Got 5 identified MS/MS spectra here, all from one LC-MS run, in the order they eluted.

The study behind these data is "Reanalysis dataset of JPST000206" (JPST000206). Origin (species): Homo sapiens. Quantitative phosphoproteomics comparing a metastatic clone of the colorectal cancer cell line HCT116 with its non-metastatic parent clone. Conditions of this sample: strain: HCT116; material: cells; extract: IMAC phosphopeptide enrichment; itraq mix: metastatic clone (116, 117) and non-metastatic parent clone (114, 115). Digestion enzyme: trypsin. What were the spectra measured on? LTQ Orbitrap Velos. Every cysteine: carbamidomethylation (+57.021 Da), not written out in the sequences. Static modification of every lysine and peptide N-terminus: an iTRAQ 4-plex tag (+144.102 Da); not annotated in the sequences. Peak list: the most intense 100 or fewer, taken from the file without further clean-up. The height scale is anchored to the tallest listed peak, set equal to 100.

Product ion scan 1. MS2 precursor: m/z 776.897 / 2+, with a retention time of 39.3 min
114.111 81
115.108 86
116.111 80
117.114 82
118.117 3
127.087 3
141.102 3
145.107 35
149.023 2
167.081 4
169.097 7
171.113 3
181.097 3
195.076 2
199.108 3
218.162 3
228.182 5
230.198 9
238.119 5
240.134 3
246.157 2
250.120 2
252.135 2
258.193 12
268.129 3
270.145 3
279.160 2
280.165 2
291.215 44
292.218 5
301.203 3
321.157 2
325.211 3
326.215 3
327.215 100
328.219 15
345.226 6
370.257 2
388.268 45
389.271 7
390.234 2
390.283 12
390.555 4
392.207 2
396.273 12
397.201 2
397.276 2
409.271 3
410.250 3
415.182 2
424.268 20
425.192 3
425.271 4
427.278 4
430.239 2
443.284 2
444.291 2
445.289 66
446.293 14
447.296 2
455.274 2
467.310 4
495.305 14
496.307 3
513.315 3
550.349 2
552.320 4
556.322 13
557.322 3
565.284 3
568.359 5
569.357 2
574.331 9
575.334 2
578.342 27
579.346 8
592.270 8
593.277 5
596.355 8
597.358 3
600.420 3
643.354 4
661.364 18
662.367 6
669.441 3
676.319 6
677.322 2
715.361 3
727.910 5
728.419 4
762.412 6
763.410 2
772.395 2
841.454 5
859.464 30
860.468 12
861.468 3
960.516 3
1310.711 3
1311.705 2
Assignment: LS[Phospho]PATPTSEGPK (very strong, 99%)
Explained intensity: 79%
From protein: Zinc finger protein 687 (ZNF687, Q8N1G0)
Protein's organism: Homo sapiens
Identified fragments: reporter = 114.111, reporter = 115.108, reporter = 116.111, reporter = 117.114, reporter iso1 = 118.117, int(PA-CO) = 141.102, int(PA) = 169.097, int(TP-CO) = 171.113, int(TP-H2O) = 181.097, int(TP) = 199.108, a1 = 230.198, int(PAT-H2O) = 252.135, b1 = 258.193, int(PAT) = 270.145, y1 = 291.215, y1 iso1 = 292.218, b2-H3PO4 = 327.215, b2-H3PO4 iso1 = 328.219, y2-H2O = 370.257, y2 = 388.268, y2 iso1 = 389.271, a2 = 397.201, int(PTSE) = 415.182, b3-H3PO4 = 424.268, b2 = 425.192, b3-H3PO4 iso1 = 425.271, y3-H2O = 427.278, y7++ = 430.239, y3 = 445.289, y3 iso1 = 446.293, y3 iso2 = 447.296, b4-H3PO4 = 495.305, b4-H3PO4 iso1 = 496.307, y4-H2O = 556.322, y4-H2O iso1 = 557.322, y4 = 574.331, y4 iso1 = 575.334, b5-H3PO4 = 596.355, b5-H3PO4 iso1 = 597.358, y5-H2O = 643.354, y5 = 661.364, y5 iso1 = 662.367, b5-H2O = 676.319, b5-H2O iso1 = 677.322, p-H3PO4++ = 727.910, p-H3PO4++ iso1 = 728.419, y6 = 762.412, y6 iso1 = 763.410, y7-H2O = 841.454, y7 = 859.464, y7 iso1 = 860.468, y7 iso2 = 861.468, y8 = 960.516

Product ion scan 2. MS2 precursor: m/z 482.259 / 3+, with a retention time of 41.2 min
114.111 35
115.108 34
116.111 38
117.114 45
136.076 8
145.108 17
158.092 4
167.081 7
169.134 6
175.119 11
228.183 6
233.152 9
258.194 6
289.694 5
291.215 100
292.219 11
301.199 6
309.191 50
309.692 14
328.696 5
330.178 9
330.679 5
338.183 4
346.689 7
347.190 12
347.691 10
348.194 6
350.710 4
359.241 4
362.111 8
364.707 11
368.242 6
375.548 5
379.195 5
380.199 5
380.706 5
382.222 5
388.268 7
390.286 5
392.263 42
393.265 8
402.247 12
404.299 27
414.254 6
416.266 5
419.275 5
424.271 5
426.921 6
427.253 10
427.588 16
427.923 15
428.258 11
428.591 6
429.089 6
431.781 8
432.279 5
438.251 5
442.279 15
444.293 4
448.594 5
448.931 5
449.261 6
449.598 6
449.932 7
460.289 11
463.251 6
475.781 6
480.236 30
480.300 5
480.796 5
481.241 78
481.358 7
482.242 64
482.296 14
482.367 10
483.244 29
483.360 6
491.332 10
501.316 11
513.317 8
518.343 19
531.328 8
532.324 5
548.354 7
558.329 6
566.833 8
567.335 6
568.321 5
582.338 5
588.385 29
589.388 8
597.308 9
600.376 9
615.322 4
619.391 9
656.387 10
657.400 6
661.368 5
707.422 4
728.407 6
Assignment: LTTAS[Phospho]QTNIK (very strong, 98%)
Explained intensity: 33%
From protein: U3 small nucleolar RNA-associated protein NOL7 (NOL7, Q9UMY1)
Protein's organism: Homo sapiens
Identified fragments: reporter = 114.111, reporter = 115.108, reporter = 116.111, reporter = 117.114, cleaved tag = 145.108, b1 = 258.194, y1 = 291.215, y1 iso1 = 292.219, b2 = 359.241, y2 = 404.299, b3-H2O = 442.279, p-H3PO4+++ = 449.598, p-H3PO4+++ iso1 = 449.932, b3 = 460.289, y3-NH3 = 501.316, b4-H2O = 513.317, y3 = 518.343, b4 = 531.328, y4 = 619.391, b6-H3PO4 = 728.407

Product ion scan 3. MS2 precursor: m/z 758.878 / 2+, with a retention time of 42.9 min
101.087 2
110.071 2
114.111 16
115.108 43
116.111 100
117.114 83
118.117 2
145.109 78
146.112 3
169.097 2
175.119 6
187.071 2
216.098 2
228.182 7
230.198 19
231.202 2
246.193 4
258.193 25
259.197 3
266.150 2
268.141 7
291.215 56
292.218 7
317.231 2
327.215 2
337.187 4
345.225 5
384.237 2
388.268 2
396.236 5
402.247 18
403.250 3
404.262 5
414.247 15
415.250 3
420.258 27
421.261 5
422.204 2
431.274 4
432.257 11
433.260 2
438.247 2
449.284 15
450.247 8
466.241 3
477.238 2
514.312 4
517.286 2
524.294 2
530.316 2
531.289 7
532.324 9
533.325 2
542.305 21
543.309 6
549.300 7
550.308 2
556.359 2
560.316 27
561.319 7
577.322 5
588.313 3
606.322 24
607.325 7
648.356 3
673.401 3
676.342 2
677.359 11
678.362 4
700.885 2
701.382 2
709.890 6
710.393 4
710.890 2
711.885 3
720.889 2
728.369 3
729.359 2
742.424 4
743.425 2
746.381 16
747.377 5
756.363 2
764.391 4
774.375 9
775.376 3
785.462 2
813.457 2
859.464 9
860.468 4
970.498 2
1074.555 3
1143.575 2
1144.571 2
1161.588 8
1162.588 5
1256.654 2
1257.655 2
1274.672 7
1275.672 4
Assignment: LSSQIS[Phospho]AGEEK (very strong, 99%)
Explained intensity: 83%
From protein: Protein LYRIC (MTDH, Q86UE4)
Protein's organism: Homo sapiens
Identified fragments: reporter = 114.111, reporter = 115.108, reporter = 116.111, reporter = 117.114, reporter iso1 = 118.117, cleaved tag = 145.109, cleaved tag iso1 = 146.112, int(GE) = 187.071, int(SQ) = 216.098, a1 = 230.198, a1 iso1 = 231.202, b1 = 258.193, b1 iso1 = 259.197, y1 = 291.215, y1 iso1 = 292.218, a2 = 317.231, b2-H2O = 327.215, b2 = 345.225, y2-H2O = 402.247, y2-H2O iso1 = 403.250, a3 = 404.262, b3-H2O = 414.247, b3-H2O iso1 = 415.250, y2 = 420.258, y2 iso1 = 421.261, b3 = 432.257, b3 iso1 = 433.260, y3-H2O = 531.289, a4 = 532.324, a4 iso1 = 533.325, b4-H2O = 542.305, b4-H2O iso1 = 543.309, y3 = 549.300, y3 iso1 = 550.308, b4 = 560.316, b4 iso1 = 561.319, y4-H2O = 588.313, y4 = 606.322, y4 iso1 = 607.325, b5 = 673.401, y5 = 677.359, y5 iso1 = 678.362, p-H3PO4++ = 709.890, p-H3PO4++ iso1 = 710.393, p-H3PO4++ iso2 = 710.890, b6-H3PO4 = 742.424, b6-H3PO4 iso1 = 743.425, y6-H3PO4 = 746.381, y6-H3PO4 iso1 = 747.377, b7-H3PO4 = 813.457, y7-H3PO4 = 859.464, y7-H3PO4 iso1 = 860.468, y9-H3PO4 = 1074.555, y10-H3PO4 = 1161.588, y10-H3PO4 iso1 = 1162.588

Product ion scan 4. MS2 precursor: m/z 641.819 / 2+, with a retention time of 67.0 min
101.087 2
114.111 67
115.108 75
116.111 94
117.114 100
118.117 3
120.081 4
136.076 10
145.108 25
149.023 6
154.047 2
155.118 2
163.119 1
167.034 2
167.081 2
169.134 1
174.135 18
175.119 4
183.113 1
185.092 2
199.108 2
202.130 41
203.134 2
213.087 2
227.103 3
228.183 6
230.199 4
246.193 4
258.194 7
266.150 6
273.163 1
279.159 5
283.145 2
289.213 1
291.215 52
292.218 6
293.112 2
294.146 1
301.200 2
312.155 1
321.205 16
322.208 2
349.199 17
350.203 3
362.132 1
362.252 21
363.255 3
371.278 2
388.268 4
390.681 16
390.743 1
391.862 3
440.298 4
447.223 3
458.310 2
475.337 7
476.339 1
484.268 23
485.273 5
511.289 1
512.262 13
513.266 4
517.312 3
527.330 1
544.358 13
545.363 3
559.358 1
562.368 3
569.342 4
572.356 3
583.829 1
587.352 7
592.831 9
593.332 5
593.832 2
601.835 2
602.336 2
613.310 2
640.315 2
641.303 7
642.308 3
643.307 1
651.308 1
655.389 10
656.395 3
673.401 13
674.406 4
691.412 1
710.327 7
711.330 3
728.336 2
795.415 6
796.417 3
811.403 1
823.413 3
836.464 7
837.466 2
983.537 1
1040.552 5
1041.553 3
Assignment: GFYES[Phospho]LAK (very strong, 99%)
Explained intensity: 79%
From protein: Pleckstrin homology domain-containing family A member 1 (PLEKHA1, Q9HB21)
Protein's organism: Homo sapiens
Identified fragments: reporter = 114.111, reporter = 115.108, reporter = 116.111, reporter = 117.114, reporter iso1 = 118.117, imm F = 120.081, imm Y = 136.076, cleaved tag = 145.108, a1 = 174.135, b1 = 202.130, b1 iso1 = 203.134, y1 = 291.215, y1 iso1 = 292.218, int(YE) = 293.112, a2 = 321.205, a2 iso1 = 322.208, b2 = 349.199, b2 iso1 = 350.203, y2 = 362.252, y2 iso1 = 363.255, y3-NH3 = 458.310, y3 = 475.337, y3 iso1 = 476.339, a3 = 484.268, a3 iso1 = 485.273, b3 = 512.262, b3 iso1 = 513.266, y4-H3PO4 = 544.358, y4-H3PO4 iso1 = 545.363, p-H3PO4++ = 592.831, p-H3PO4++ iso1 = 593.332, p-H3PO4++ iso2 = 593.832, y5-H3PO4 = 673.401, y5-H3PO4 iso1 = 674.406, b5-H3PO4 = 710.327, b5-H3PO4 iso1 = 711.330, b6-H3PO4 = 823.413, y6-H3PO4 = 836.464, y6-H3PO4 iso1 = 837.466, y7-H3PO4 = 983.537

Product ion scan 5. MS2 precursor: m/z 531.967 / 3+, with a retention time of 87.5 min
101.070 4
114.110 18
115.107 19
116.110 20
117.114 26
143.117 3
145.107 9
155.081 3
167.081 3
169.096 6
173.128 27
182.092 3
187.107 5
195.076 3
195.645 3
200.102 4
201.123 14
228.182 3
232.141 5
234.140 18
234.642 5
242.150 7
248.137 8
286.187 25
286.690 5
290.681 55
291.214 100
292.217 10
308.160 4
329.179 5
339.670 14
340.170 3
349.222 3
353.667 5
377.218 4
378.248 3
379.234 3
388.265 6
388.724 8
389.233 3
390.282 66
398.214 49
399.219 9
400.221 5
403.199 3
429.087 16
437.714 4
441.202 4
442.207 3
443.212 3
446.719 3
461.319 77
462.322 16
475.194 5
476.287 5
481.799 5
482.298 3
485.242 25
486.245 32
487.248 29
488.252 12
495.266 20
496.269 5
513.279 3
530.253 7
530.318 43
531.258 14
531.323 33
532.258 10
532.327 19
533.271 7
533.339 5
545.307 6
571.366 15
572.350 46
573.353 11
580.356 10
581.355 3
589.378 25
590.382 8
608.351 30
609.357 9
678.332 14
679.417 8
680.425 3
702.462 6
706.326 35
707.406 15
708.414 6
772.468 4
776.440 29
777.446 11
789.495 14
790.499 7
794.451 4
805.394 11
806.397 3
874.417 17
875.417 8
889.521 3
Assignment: SPS[Phospho]PLVSLQAVK (very strong, 99%)
Explained intensity: 58%
From protein: BLOC-2 complex member HPS5 (HPS5, Q9UPZ3)
Protein's organism: Homo sapiens
Identified fragments: imm Q = 101.070, reporter = 114.110, reporter = 115.107, reporter = 116.110, reporter = 117.114, cleaved tag = 145.107, int(VS-H2O) = 169.096, int(SL-CO) = 173.128, int(VS) = 187.107, y2++ = 195.645, int(QA) = 200.102, int(SL) = 201.123, b1 = 232.141, int(LQ) = 242.150, y1 = 291.214, y1 iso1 = 292.217, int(SLQ) = 329.179, y2 = 390.282, b3-H3PO4 = 398.214, b3-H3PO4 iso1 = 399.219, int(SLQA) = 400.221, y3 = 461.319, y3 iso1 = 462.322, int(PS[Phospho]PL) = 475.194, b4-H3PO4 = 495.266, b4-H3PO4 iso1 = 496.269, y4-H2O = 571.366, y4-NH3 = 572.350, y4-NH3 iso1 = 573.353, y4 = 589.378, y4 iso1 = 590.382, b5-H3PO4 = 608.351, b5-H3PO4 iso1 = 609.357, a5 = 678.332, y5 = 702.462, b5 = 706.326, y6-NH3 = 772.468, y6 = 789.495, y6 iso1 = 790.499, b7-H3PO4 = 794.451, b6 = 805.394, b6 iso1 = 806.397, b7-H2O = 874.417, b7-H2O iso1 = 875.417